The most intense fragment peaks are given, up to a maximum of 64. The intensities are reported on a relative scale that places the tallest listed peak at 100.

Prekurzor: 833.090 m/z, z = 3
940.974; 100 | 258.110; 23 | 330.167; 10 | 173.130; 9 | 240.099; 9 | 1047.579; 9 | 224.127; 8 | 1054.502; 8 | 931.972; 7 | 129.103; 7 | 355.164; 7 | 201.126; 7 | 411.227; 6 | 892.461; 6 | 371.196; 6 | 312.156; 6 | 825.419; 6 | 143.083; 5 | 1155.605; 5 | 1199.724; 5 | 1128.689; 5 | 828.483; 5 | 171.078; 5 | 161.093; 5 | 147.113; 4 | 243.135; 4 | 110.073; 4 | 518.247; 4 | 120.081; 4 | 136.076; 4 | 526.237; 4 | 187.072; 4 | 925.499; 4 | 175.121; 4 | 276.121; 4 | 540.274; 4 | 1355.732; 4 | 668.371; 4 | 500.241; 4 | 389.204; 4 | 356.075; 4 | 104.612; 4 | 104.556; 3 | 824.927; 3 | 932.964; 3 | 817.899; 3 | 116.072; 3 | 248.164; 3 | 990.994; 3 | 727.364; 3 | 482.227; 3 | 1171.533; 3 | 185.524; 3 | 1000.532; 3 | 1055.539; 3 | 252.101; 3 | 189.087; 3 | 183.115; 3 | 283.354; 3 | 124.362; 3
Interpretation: STSIEVPPMAESLTEGSLKEYTK, probability 0.99
Chemical formula: C108H177N25O40S
Calculated monoisotopic mass: 2496.2305 Da
Backbone bonds with an ion: 14 of 22
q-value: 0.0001
Protein match: Dihydrolipoyllysine-residue succinyltransferase component of 2-oxoglutarate dehydrogenase complex, mitochondrial (KGD2, P19262)
Location: 73-95
Fragment annotation:
116.072,y2-NH3²⁺
129.103,y1-H2O
136.076,imm Y
147.113,y1
161.093,a2
171.078,b2-H2O
173.130,int(SI-CO)
183.115,int(SI-H2O)
187.072,int(EG)
189.087,b2
201.126,int(SI)
243.135,int(IE)
248.164,y2
258.110,b3-H2O
276.121,b3
312.156,int(SIE-H2O)
330.167,int(SIE)
371.196,b4-H2O
389.204,b4
411.227,y3
500.241,b5-H2O
518.247,b5
526.237,int(PPMAE)
540.274,y4
668.371,y5
892.461,y16²⁺
925.499,y8
931.972,y17-H2O²⁺
940.974,y17²⁺
1155.605,y10
1355.732,y12

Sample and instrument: Sample organism: Saccharomyces cerevisiae. Percoll-gradient purified mitochondria from YPGlyA-grown cells, guanidine lysis, acetone precipitation, tryptic digestion; Evosep One with Orbitrap Exploris 480, DDA positive mode; searches include phosphoadenosine (HKSTY) and phosphorylation variable modifications. Proteolysis was carried out with trypsin. Frag. method: HCD.